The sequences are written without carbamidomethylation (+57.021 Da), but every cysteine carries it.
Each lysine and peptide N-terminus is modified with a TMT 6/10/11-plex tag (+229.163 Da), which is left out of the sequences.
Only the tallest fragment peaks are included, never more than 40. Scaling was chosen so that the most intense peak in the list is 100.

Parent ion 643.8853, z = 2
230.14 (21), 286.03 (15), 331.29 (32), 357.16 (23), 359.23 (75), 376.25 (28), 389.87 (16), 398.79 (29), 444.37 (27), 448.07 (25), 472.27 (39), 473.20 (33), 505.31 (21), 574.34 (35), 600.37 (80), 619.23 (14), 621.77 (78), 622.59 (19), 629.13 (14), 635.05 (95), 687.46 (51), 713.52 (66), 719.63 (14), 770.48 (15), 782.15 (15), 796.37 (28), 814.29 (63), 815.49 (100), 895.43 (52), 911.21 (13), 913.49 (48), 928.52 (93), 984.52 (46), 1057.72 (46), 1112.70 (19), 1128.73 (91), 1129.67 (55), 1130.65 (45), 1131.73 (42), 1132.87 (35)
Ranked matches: {"ELQLTVAQR": 0.99}
Modifications: only the fixed ones; Calculated monoisotopic mass: 1285.7557 Da; Explained intensity: 50%; Source protein: Centrosome-associated protein CEP250 (Cep250, Q60952); Location: 2083-2091; Observed mass: 1285.756 Da; Order not fixed by the main ion series: T5-V6
Marked peaks: 815.49 [y7+] | 635.05 [p-H2O++] | 928.52 [y8+] | 600.37 [b3+] | 359.23 [b1+] | 713.52 [b4+] | 687.46 [y6+] | 913.49 [b6+] | 984.52 [b7+] | 472.27 [b2+] | 574.34 [y5+] | 331.29 [a1+] | 444.37 [a2+] | 357.16 [y3-NH3+] | 1112.70 [b8+]

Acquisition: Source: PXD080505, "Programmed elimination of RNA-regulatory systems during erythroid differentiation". Species listed for the study: Homo sapiens and Mus musculus. Sample conditions: material: sorted blood reticulocytes; method: TMT multiplexed, SPS-MS3 with FAIMS; fraction: BPRP fraction 04. The protease here was trypsin. MS2 fragmentation method: CID. Fragments were measured at unit resolution, so match them within 0.5 m/z.